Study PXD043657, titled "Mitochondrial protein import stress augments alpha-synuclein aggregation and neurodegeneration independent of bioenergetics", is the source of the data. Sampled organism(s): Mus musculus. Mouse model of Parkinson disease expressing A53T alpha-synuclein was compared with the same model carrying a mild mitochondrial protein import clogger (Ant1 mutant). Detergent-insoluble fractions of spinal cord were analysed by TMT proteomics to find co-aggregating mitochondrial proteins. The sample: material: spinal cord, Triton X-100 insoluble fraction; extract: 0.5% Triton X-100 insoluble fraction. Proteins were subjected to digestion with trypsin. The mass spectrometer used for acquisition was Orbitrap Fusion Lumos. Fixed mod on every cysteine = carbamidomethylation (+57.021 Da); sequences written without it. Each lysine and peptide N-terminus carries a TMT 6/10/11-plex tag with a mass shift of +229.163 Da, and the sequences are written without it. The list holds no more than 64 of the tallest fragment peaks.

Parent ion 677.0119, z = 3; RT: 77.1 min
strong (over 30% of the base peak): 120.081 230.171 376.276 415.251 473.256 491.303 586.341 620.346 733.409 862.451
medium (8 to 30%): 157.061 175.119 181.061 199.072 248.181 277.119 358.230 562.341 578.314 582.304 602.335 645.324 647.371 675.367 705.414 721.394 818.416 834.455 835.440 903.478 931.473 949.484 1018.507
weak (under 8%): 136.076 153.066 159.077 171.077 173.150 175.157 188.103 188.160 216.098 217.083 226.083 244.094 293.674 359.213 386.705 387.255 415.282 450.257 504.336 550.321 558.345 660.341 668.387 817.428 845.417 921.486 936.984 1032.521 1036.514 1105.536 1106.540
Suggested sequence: QDLFESSSANTEDK, probability 99%
Modified residues: only the fixed ones; Formula: C80[13C]8H139N19[15N]2O33; Bonds covered: 12 of 13; Taxon: Mus musculus; Observed mass: 2028.014 Da; Order not shown by the fragments: S8-A9
Ions assigned:
| m/z | ion |
|---|---|
| 376.276 | y1 |
| 491.303 | y2 |
| 620.346 | y3 |
| 721.394 | y4 |
| 835.440 | y5 |
| 358.230 | b1 |
| 473.256 | b2 |
| 586.341 | b3 |
| 733.409 | b4 |
| 862.451 | b5 |
| 949.484 | b6 |
| 1036.514 | b7 |
| 602.335 | y3-H2O |
| 817.428 | y5-H2O |
| 818.416 | y5-NH3 |
| 931.473 | b6-H2O |
| 1018.507 | b7-H2O |
| 1105.536 | b8-H2O |
| 558.345 | a3 |
| 705.414 | a4 |
| 834.455 | a5 |
| 921.486 | a6 |
| 159.077 | int SA |
| 188.103 | int NT-CO |
| 199.072 | int ES-H2O |
| 216.098 | int NT |
| 217.083 | int ES |
| 277.119 | int FE |
| 120.081 | imm(F) |
| 230.171 | tag ion |
| 1106.540 | b8-H2O 13C |